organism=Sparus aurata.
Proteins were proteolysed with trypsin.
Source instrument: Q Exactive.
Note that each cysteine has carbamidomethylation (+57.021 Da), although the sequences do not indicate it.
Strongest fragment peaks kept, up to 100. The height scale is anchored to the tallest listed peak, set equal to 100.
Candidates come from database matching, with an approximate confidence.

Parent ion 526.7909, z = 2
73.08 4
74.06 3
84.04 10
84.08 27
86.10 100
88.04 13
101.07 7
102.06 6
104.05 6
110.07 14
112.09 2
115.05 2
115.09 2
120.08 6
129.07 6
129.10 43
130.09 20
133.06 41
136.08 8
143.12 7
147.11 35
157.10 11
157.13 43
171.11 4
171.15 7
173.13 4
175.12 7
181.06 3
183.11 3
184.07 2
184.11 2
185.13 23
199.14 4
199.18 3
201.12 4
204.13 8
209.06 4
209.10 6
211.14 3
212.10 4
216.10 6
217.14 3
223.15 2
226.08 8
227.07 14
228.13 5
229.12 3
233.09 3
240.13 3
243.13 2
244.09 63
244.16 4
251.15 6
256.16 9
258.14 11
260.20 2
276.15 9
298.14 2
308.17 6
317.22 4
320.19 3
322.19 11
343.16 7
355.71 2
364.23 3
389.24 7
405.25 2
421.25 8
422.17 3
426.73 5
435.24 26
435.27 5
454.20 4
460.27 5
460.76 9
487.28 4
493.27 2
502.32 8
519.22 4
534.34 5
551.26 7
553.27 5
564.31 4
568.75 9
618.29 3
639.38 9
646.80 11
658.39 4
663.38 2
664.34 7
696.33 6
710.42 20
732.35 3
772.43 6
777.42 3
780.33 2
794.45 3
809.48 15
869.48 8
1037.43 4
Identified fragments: 147.11 -> y1 +K, 276.15 -> y2 +E, 389.24 -> y3 +I, 502.32 -> y4 +L, 639.38 -> y5 +H, 320.19 -> y5 2+, 710.42 -> y6 +A, 355.71 -> y6 2+, 809.48 -> y7 +V, 405.25 -> y7 2+, 244.09 -> b2 +DQ, 343.16 -> b3 +V, 551.26 -> b5 +AH, 664.34 -> b6 +L, 777.42 -> b7 +I, 129.10 -> y1-H2O, 130.09 -> y1-NH3, 258.14 -> y2-H2O, 460.27 -> y8-H2O 2+, 460.76 -> y8-NH3 2+, 226.08 -> b2-H2O, 227.07 -> b2-NH3, 88.04 -> a1, 216.10 -> a2, 143.12 -> internal-VA-CO, 171.11 -> internal-VA, 209.10 -> internal-AH, 223.15 -> internal-HL-CO, 228.13 -> internal-QV, 243.13 -> internal-IE, 251.15 -> internal-HL, 308.17 -> internal-VAH, 322.19 -> internal-AHL, 364.23 -> internal-HLI, 421.25 -> internal-VAHL, 435.27 -> internal-AHLI, 493.27 -> internal-HLIE, 84.04 -> imm E-H2O, 84.08 -> imm K-NH3, 86.10 -> imm L/I, 101.07 -> imm Q, 102.06 -> imm E, 110.07 -> imm H
Sequence: DQVAHLIEK
Conf.: 99%
PTMs: none
Calculated mass: 1051.5662 Da
Precursor error: +1.0 ppm
Bonds covered: 7 of 8
Protein: Importin subunit alpha (KPNA4, A0A671V1C9)
Location: 453-461
Precursor neutral mass: 1051.567 Da